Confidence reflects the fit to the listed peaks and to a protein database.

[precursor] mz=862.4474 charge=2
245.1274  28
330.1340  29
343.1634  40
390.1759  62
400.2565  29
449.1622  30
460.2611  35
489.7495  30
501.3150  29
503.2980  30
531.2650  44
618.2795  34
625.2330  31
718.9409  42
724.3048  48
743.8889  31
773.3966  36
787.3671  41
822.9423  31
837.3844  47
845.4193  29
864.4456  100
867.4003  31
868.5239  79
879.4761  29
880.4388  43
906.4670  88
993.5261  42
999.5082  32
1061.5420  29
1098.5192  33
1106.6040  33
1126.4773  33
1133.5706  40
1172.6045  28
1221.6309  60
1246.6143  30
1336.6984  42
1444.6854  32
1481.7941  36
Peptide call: NQFLDLLSDIGFVDK
Estimated confidence: 0.90
Mods: none | Chemical formula: C79H122N18O25 | Error: -1.5 ppm | Intensity explained: 17% | Bond coverage: 6 of 14 | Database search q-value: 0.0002 | Precursor neutral mass: 1722.880 Da | Residues whose order the peaks leave open: N1-Q2, S8-K15
Assignments: 390.1759 (b3); 1221.6309 (y11); 880.4388 (y8); 993.5261 (y9); 1481.7941 (y13); 1106.6040 (y10)

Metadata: The sample is from Arabidopsis thaliana. The sample: extract: IgG bead affinity purification, in-gel tryptic digest. The proteins were cleaved with trypsin. Run on maXis.